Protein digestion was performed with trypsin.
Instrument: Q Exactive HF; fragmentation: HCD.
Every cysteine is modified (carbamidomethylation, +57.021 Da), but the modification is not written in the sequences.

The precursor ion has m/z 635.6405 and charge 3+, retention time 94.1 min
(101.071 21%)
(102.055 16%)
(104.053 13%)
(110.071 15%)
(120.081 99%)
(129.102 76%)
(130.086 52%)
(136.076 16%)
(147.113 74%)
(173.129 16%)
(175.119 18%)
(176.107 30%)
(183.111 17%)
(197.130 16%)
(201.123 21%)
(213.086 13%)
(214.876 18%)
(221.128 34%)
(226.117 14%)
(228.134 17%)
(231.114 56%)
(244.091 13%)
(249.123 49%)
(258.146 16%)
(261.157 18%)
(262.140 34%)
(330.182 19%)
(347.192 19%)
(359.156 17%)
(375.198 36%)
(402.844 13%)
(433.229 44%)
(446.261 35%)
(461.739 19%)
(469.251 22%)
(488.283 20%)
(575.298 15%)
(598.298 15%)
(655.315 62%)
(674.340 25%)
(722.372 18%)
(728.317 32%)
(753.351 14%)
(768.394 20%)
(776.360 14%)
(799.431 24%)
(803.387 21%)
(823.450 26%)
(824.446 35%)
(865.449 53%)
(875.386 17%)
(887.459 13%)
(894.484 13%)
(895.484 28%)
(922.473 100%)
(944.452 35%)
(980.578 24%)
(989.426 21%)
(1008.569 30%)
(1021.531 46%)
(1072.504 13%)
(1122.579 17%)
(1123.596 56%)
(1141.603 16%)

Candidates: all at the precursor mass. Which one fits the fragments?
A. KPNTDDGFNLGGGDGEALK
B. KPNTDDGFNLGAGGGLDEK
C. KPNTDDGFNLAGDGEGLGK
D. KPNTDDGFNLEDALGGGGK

Result: D, KPNTDDGFNLEDALGGGGK.

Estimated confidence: 99%
Assigned peaks: {"102.06": "imm. E", "120.08": "imm. F", "129.10": "y1-H2O", "130.09": "y1-NH3", "147.11": "y1", "221.13": "b4++", "228.13": "int LGG", "261.16": "y3", "375.20": "y5", "488.28": "y6", "674.34": "y8", "728.32": "b7", "803.39": "y9", "875.39": "b8", "989.43": "b9"}